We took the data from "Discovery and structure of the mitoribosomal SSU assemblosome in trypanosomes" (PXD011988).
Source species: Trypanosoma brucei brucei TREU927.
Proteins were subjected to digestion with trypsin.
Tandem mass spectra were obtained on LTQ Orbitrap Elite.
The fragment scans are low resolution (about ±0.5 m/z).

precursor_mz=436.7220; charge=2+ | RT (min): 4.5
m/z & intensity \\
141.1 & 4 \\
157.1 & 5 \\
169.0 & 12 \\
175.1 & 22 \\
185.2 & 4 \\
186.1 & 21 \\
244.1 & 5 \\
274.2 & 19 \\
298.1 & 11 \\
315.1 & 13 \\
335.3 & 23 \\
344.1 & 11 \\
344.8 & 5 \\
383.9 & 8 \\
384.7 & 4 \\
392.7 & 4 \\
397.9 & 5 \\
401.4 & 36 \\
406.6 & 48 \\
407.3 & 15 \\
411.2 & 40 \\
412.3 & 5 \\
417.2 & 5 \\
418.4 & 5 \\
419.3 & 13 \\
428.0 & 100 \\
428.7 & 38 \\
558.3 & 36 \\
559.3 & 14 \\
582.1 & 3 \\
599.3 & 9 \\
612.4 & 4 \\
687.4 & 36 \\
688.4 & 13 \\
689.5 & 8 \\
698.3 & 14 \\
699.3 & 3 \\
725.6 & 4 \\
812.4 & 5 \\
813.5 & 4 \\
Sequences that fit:
1. ANEFHVR (high, 99%)
Chemical formula: C38H57N13O11
Calculated monoisotopic mass: 871.4300 Da
Bonds covered: 6 of 6
Source protein: Uncharacterized protein (Tb10.406.0510, Q389T7)
Neutral mass: 871.429 Da
Order taken from the database: none
Annotated peaks: 157.1 (y1-H2O) | 169.0 (b2-NH3) | 175.1 (y1) | 186.1 (b2) | 274.2 (y2) | 298.1 (b3-NH3) | 315.1 (b3) | 335.3 (y5-H2O^2) | 344.1 (y5^2) | 401.4 (y6^2) | 411.2 (y3) | 412.3 (y3 M+1) | 428.0 (precursor-H2O^2) | 428.7 (precursor-NH3^2) | 558.3 (y4) | 559.3 (y4 M+1) | 582.1 (b5-NH3) | 599.3 (b5) | 687.4 (y5) | 688.4 (y5 M+1) | 698.3 (b6) | 699.3 (b6 M+1)